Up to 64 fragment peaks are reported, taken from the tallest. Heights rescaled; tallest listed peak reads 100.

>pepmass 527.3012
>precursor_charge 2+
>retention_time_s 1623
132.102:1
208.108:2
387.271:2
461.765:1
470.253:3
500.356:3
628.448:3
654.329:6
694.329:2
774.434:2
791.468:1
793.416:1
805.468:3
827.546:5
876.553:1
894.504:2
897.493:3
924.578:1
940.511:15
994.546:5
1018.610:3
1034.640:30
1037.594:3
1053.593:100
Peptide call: RPRPGVQMI
Estimated probability: 0.90
Modified residues: none
Theoretical neutral mass: 1052.5913 Da
Precursor error: -3.3 ppm
Share of listed intensity explained: 55%
Bonds covered: 3 of 8
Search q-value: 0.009
Organism: Homo sapiens
Observed mass: 1052.588 Da
What each peak is: 132.102 [y1] | 897.493 [y8] | 791.468 [b7] | 461.765 [b8^2+] | 774.434 [b7-NH3] | 1053.593 [precursor]

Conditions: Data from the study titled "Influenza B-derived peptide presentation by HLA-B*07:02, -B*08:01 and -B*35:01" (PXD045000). Species of origin: Homo sapiens. Conditions of this sample: strain: C1R.B*07:02; material: B-lymphoblastoid cells; genotype: transfected with HLA-B*07:02; treatment: uninfected; extract: HLA class I peptides immunopurified with W6/32 antibody; fraction: pool 5. Enzyme: none (no digestion step). For these measurements the instrument was Q Exactive.